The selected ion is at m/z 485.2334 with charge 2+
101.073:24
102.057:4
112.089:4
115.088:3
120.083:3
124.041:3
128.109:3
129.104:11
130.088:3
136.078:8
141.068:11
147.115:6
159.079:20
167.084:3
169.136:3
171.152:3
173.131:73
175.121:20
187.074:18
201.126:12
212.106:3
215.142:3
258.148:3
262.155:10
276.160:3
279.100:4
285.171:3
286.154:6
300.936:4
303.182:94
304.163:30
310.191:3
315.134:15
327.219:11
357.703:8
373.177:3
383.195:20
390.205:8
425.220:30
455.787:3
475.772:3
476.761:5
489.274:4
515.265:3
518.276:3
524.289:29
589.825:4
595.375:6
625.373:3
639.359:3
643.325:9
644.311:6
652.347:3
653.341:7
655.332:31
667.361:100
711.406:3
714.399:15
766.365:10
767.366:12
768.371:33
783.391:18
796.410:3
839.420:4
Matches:
1. GEQMVYSR: very high
Modified residues: none
Formula: C40H64N12O14S
Cleavages seen: 6 of 7
Observed mass: 968.452 Da
Order not fixed by the main ion series: G1-E2
Ion assignments: immonium Q = 101.073; immonium E = 102.057; immonium R-17 = 112.089; immonium Y = 136.078; a2 = 159.079; y1 = 175.121; b2 = 187.074; y2 = 262.155; b3 = 315.134; y6-18^2+ = 383.195; y3 = 425.220; y4 = 524.289; y5 = 655.332; y6-17 = 766.365; y6 = 783.391

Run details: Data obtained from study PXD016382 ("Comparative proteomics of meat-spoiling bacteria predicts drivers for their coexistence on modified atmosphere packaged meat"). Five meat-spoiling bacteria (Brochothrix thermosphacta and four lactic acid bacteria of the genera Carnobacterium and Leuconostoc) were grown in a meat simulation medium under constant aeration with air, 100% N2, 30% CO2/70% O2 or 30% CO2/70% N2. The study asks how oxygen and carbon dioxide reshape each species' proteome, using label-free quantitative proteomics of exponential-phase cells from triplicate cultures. Experimental condition: material: bacterial cells; medium: meat simulation medium; time: exponential growth phase. Digestion enzyme: trypsin. Fragment spectra were generated by HCD and measured on Q Exactive HF-X.